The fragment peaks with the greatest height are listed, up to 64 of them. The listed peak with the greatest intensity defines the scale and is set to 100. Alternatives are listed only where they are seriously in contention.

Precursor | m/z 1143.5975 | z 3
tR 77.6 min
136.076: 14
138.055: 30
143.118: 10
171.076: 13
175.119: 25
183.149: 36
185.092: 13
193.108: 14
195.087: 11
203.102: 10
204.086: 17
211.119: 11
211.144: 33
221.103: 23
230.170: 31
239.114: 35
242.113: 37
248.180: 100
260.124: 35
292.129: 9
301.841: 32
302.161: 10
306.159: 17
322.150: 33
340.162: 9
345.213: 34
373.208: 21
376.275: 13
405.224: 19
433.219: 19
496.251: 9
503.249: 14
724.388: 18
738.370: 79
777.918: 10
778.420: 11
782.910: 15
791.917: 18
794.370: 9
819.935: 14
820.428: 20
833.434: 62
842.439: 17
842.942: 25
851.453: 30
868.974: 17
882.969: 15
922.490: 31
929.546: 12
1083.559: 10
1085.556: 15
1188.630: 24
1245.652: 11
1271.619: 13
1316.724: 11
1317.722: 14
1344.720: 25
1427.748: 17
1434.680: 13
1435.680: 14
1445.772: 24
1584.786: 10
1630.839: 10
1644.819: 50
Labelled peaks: none made
Call: unidentified
Observed mass: 3427.771 Da

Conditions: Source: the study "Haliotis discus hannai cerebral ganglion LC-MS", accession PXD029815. The sample analysed here came from Haliotis discus hannai. Ganglia lysed in urea/SDS buffer, trypsin digested, desalted, TMT 10-plex labelled, high-pH C18 fractionated into 10 fractions; EASY-nLC 1200 with Q Exactive HF-X, positive DDA, top-40 HCD. Recorded for this sample: run type: fraction series; material: cerebral ganglion; time of day: 00:00 (group D) and 12:00 (group L) mixed in TMT set. Digestion was done with trypsin. The experiment used HCD for fragmentation.